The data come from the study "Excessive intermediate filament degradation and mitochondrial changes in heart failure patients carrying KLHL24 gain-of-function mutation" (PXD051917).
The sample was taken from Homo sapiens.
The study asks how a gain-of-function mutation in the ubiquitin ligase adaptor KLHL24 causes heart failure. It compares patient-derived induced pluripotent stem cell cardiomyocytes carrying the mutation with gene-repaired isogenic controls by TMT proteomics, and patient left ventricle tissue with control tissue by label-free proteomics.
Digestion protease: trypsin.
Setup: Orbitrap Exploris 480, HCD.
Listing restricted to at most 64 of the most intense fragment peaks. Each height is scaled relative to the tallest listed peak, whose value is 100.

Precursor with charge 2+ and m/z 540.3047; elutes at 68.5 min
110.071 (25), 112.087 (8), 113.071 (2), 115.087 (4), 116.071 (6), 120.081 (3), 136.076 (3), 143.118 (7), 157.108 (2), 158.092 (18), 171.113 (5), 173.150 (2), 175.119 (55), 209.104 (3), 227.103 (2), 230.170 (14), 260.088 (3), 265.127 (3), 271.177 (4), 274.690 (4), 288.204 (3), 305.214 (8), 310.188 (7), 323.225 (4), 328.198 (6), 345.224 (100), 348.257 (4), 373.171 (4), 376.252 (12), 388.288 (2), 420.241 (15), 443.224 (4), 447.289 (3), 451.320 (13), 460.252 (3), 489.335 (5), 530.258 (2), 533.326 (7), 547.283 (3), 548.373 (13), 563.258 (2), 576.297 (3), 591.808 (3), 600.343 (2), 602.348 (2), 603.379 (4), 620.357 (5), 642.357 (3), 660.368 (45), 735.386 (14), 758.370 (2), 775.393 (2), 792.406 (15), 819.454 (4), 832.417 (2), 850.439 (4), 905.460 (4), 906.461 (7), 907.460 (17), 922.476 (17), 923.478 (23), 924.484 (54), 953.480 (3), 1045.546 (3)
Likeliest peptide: (+304.21)-DLSDGLR - confident, 99%
Calculated mass: 1078.5943 Da
Precursor error: +0.5 ppm
Share of listed intensity explained: 54%
Cleavages seen: 6 of 6
Neutral mass: 1078.595 Da
Order not shown by the fragments: none
Fragment matches:
mz,ion
112.087,imm(R-NH3)
143.118,GL-CO internal
157.108,y1-H2O
158.092,y1-NH3
171.113,GL internal
175.119,y1
260.088,SDG internal
271.177,y2-NH3
288.204,y2
305.214,tag ion
328.198,y3-NH3
345.224,y3
373.171,LSDG internal
420.241,b1
443.224,y4-NH3
460.252,y4
530.258,y5-NH3
533.326,b2
547.283,y5
602.348,b3-H2O
620.357,b3
642.357,y6-H2O
660.368,y6
735.386,b4
792.406,b5